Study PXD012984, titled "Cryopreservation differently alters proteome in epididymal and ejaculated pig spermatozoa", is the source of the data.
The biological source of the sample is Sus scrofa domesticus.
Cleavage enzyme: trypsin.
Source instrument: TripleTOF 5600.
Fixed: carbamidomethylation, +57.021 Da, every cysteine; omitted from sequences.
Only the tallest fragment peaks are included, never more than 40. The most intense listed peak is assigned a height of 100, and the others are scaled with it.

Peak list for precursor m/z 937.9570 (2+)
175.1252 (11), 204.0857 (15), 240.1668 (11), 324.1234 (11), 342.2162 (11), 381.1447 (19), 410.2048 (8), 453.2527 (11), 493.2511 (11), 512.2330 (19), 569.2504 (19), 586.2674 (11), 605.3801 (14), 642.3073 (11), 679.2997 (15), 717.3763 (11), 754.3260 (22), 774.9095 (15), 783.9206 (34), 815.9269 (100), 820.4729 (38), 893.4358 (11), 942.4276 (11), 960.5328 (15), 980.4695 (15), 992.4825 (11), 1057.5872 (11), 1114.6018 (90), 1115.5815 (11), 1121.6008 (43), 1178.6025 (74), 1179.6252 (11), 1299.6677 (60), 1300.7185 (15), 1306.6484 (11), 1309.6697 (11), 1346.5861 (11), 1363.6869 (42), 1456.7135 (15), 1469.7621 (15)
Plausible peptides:
  EDPGLGQGPGM(+15.99)SQGILFR	90%
Chemical formula: C80H127N23O27S
Monoisotopic mass: 1873.8992 Da
Precursor error: +0.1 ppm
Intensity explained: 59%
Backbone bonds with an ion: 7 of 17
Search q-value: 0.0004
Precursor neutral mass: 1873.899 Da
Order not fixed by the main ion series: E1-D2, P3-L5, P9-M11, S12-Q13, G14-R18
Peak identities:
b3-18: 324.1234
b4-18: 381.1447
b5: 512.2330
b6: 569.2504
y5: 605.3801
b7-18: 679.2997
b8: 754.3260
y16-64^2: 783.9206
y16^2: 815.9269
y7: 820.4729
y9-64: 960.5328
y10-64: 1057.5872
y11-64: 1114.6018
y11: 1178.6025
y12: 1306.6484
y13: 1363.6869